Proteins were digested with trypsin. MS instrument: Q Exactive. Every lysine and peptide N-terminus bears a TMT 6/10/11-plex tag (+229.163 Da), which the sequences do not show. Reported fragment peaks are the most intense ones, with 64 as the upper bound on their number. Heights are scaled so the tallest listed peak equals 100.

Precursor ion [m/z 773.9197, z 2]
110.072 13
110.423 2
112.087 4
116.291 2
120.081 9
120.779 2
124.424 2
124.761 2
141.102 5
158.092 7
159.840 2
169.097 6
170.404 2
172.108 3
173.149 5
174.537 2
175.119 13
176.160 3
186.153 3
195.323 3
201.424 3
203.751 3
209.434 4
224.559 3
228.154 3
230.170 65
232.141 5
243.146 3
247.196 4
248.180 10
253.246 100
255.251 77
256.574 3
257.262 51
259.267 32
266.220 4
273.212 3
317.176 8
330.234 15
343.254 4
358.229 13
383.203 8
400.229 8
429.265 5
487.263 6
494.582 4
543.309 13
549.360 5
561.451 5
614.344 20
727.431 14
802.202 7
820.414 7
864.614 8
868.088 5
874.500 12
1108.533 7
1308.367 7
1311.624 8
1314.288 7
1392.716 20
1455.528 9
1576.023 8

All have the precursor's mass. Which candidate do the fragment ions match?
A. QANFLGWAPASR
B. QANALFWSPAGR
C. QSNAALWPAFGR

Best fit: B

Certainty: 99%
Fragment matches: 112.087 (imm(R-NH3)), 120.081 (imm(F)), 158.092 (y1-NH3+), 175.119 (y1+), 230.170 (whole tag), 232.141 (y2+), 330.234 (a1+), 358.229 (b1+), 383.203 (y4-NH3+), 400.229 (y4+), 429.265 (b2+), 487.263 (y5+), 543.309 (b3+), 614.344 (b4+), 727.431 (b5+), 820.414 (y7+), 874.500 (b6+)